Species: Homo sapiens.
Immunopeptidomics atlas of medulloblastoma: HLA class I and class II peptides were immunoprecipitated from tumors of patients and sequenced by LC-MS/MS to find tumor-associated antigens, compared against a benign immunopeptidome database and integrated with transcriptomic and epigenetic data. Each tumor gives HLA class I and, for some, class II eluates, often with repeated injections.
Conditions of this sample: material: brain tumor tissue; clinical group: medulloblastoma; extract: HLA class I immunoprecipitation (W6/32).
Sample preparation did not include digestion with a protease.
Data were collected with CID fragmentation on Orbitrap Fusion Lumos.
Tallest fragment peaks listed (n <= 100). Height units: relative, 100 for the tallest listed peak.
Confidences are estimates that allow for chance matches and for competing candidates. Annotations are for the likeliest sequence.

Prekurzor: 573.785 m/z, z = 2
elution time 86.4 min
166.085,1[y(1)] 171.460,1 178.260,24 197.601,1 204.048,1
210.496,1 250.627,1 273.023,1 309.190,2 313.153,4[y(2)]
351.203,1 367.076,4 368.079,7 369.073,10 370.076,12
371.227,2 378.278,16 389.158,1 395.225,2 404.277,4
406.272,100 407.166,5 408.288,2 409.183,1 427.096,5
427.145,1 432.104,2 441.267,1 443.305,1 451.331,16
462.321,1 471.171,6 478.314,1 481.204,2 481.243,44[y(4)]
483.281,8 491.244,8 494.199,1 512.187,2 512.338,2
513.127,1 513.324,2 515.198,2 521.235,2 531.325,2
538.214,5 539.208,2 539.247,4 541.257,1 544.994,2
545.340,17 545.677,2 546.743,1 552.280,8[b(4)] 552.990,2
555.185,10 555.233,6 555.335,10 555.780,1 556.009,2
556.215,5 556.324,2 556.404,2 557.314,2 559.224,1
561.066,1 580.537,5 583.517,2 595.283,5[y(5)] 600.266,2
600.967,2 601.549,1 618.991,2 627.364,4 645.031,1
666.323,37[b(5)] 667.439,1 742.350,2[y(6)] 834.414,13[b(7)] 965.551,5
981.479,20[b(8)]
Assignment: LYQFNPAFF, 0.99
Mods: none
Formula: C59H75N11O13
Monoisotopic mass: 1145.5546 Da
Intensity explained: 27%
Bonds covered: 5 of 8
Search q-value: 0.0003
Protein match: Eukaryotic translation initiation factor 3 subunit K (EIF3K, Q9UBQ5)
Position in protein: 53-61
Species: Homo sapiens
Neutral mass: 1145.555 Da
Order taken from the database: L1-Q3, P6-A7